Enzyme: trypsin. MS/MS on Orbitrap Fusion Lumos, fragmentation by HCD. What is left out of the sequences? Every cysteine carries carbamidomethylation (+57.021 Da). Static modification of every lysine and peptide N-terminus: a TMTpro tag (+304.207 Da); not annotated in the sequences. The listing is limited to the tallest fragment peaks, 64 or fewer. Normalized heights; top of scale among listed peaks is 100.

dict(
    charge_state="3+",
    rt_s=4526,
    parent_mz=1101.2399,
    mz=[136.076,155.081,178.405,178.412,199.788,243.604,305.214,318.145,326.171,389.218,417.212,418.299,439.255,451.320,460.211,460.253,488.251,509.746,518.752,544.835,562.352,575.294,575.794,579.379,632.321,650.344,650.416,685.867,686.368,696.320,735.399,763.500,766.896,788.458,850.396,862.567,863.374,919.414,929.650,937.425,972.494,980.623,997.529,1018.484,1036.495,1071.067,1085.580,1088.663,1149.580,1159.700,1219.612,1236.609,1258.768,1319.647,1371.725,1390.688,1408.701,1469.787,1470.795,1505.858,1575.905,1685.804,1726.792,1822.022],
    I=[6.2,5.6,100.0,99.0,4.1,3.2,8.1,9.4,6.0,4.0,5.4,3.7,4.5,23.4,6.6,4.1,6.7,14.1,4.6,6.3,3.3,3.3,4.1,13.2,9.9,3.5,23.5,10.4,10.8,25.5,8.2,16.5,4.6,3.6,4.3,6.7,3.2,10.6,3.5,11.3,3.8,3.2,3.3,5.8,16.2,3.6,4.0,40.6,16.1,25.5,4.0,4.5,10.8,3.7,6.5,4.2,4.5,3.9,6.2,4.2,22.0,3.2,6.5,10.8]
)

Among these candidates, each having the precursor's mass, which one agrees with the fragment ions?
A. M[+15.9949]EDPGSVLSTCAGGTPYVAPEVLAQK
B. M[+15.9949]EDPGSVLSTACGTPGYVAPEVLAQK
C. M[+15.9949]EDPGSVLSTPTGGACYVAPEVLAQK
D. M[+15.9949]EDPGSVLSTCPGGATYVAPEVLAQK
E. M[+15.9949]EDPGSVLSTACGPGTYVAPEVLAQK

Candidate B.

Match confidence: almost certain, 99%
Marked peaks: 1088.663 is y7+; 696.320 is b3+; 1159.700 is y8+; 650.416 is y3+; 451.320 is y1+; 1575.905 is y12+; 763.500 is y4+; 1036.495 is b7+; 1149.580 is b8+; 579.379 is y2+; 937.425 is b6+; 1258.768 is y9+; 919.414 is b6-H2O+; 632.321 is b3-CH4SO+; 318.145 is internal PGY; 305.214 is cleaved tag; 488.251 is internal PGYVA; 862.567 is y5+; 1726.792 is b14+; 544.835 is y7++; 136.076 is Imm-Y; 326.171 is internal PEV; 1018.484 is b7-H2O+; 155.081 is internal PG; 417.212 is internal PGYV; 439.255 is internal PEVL; 1408.701 is b11+; 1236.609 is b9+; 850.396 is b5+; 1390.688 is b11-H2O+; 1085.580 is b8-CH4SO+; 972.494 is b7-CH4SO+; 1319.647 is b10-H2O+; 788.458 is y12++; 562.352 is y2-NH3+